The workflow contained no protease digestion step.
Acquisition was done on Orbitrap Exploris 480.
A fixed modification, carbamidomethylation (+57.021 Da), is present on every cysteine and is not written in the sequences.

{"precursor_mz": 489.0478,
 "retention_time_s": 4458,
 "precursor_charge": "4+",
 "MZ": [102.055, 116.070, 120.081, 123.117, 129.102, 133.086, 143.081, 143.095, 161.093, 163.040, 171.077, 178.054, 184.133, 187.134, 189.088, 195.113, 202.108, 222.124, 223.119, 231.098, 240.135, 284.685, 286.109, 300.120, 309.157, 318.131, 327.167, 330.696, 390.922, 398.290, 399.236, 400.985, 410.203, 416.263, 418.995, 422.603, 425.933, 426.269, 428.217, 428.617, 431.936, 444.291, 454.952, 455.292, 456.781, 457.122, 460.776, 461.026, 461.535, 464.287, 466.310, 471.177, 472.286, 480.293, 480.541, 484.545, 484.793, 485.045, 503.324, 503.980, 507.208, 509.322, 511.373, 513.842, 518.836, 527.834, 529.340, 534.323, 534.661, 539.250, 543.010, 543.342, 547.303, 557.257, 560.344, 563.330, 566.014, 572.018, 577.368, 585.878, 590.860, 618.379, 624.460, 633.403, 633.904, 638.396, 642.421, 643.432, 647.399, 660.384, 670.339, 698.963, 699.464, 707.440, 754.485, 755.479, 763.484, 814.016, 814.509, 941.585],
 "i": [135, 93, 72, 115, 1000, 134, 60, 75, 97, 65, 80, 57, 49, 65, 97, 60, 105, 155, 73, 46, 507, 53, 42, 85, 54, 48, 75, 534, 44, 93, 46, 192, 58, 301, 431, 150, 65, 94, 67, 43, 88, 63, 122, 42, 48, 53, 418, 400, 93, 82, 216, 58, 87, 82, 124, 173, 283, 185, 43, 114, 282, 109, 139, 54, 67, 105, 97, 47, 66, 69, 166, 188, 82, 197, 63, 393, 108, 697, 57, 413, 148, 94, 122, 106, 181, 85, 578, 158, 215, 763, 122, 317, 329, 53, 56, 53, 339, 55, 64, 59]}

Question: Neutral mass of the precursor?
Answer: 1952.162 Da, the result of (m/z minus 1.00728) times 4.

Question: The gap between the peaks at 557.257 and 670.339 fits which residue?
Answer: Measured gap 113.082 versus residue mass 113.084: a match to leucine or isoleucine (L/I).

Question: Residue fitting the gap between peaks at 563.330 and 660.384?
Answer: Observed difference: 97.054. Matching residue: proline (P). Residue mass: 97.053.

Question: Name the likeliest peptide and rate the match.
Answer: [Gln->pyro-Glu]-QKSTELLIRKLPFQRL (0.99)

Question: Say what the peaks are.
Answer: y_3 = 416.26, y_4 = 563.33, y_5 = 660.38, y_5(2+) = 330.70, y_8(2+) = 529.34, y_9(2+) = 585.88, y_9(3+) = 390.92, y_10(2+) = 642.42, y_10(3+) = 428.62, y_11(2+) = 698.96, y_11(3+) = 466.31, y_12(2+) = 763.48, y_12(3+) = 509.32, y_13(2+) = 814.02, y_13(3+) = 543.01, y_14(3+) = 572.02, b_2 = 240.14, b_3 = 327.17, b_4 = 428.22, b_5 = 557.26, b_6 = 670.34, b_10(2+) = 590.86, b_11(2+) = 647.40, b_11(3+) = 431.94, b_12(3+) = 464.29, y_3-NH3 = 399.24, y_9-NH3(2+) = 577.37, y_10-NH3(2+) = 633.90, y_12-H2O(2+) = 754.49, b_2-H2O = 222.12, b_3-H2O = 309.16, b_4-H2O = 410.20, b_5-H2O = 539.25, b_11-H2O(2+) = 638.40, parent-H2O(4+) = 484.55, parent-NH3(4+) = 484.79, int. ST-CO = 161.09, int. ST-H2O = 171.08, int. ST = 189.09, int. TE = 231.10, int. STE-H2O = 300.12, int. STE = 318.13, int. IRK = 398.29, int. LIRK = 511.37, Imm-E = 102.06, Imm-F = 120.08, parent-NH3(4+)+i = 485.05, y_13(3+)+i = 543.34, y_11(2+)+i = 699.46

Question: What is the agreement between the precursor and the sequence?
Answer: A theoretical m/z of 489.0466 puts the error at +2.5 ppm.